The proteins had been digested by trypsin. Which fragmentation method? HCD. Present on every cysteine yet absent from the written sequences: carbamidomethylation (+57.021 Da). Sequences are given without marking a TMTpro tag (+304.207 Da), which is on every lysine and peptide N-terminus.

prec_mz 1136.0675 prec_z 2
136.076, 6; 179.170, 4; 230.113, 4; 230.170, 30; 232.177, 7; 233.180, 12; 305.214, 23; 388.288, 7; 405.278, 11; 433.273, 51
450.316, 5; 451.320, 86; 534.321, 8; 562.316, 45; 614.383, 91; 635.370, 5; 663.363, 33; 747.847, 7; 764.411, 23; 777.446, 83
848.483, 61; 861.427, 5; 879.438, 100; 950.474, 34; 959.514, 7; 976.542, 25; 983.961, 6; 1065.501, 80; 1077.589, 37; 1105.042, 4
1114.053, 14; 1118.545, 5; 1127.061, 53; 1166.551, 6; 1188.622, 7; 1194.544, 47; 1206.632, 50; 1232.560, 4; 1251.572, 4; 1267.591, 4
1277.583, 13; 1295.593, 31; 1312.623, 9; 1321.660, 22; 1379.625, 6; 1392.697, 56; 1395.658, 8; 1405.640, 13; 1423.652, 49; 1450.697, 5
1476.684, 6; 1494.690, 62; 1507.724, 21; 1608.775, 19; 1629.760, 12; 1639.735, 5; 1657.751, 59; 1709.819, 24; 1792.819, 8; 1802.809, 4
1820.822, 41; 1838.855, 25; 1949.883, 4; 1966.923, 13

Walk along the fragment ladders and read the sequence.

Precursor: m/z 1136.0675; charge: 2+; neutral mass: 2270.120 Da.

y series (read from the C-terminus; start 19.018, water plus a proton):
y1 451.320: +432.302 = K(+304.21)
y2 614.383: +163.063 = Y
y3 777.446: +163.063 = Y
y4 848.483: +71.037 = A
y5 976.542: +128.059 = Q
y6 1077.589: +101.047 = T
y7 1206.632: +129.043 = E
y8 1321.660: +115.028 = D
y9 1392.697: +71.037 = A
y10 1507.724: +115.027 = D
y11 1608.775: +101.051 = T
y12 1709.819: +101.044 = T
y13 1838.855: +129.036 = E
Step from the last y ion to MH+: 432.27 = Q with the terminal +304.21

We read the b series from the N-terminus, starting from a proton (1.007):
b1 433.273: +432.266 = Q with the terminal +304.21
b2 562.316: +129.043 = E
b3 663.363: +101.047 = T
b4 764.411: +101.048 = T
b5 879.438: +115.027 = D
b6 950.474: +71.036 = A
b7 1065.501: +115.027 = D
b8 1194.544: +129.043 = E
b9 1295.593: +101.049 = T
b10 1423.652: +128.059 = Q
b11 1494.690: +71.038 = A
b12 1657.751: +163.061 = Y
b13 1820.822: +163.071 = Y
Last b ion to whole peptide (MH+, less water): 432.30 = K(+304.21)

Matched to QETTDADETQAYYK, 2270.120 Da calc.

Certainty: confident, 99%
Matched peaks:
mz,ion
136.076,immonium Y
230.113,TQ internal
305.214,intact tag
405.278,a1
433.273,b1
451.320,y1
534.321,a2
562.316,b2
614.383,y2
635.370,a3
663.363,b3
764.411,b4
777.446,y3
848.483,y4
861.427,b5-H2O
879.438,b5
950.474,b6
959.514,y5-NH3
976.542,y5
1065.501,b7
1077.589,y6
1127.061,parent-H2O²⁺
1166.551,a8
1188.622,y7-H2O
1194.544,b8
1206.632,y7
1267.591,a9
1277.583,b9-H2O
1295.593,b9
1321.660,y8
1392.697,y9
1395.658,a10
1405.640,b10-H2O
1423.652,b10
1476.684,b11-H2O
1494.690,b11
1507.724,y10
1608.775,y11
1629.760,a12
1639.735,b12-H2O
1657.751,b12
1709.819,y12
1792.819,a13
1802.809,b13-H2O
1820.822,b13
1838.855,y13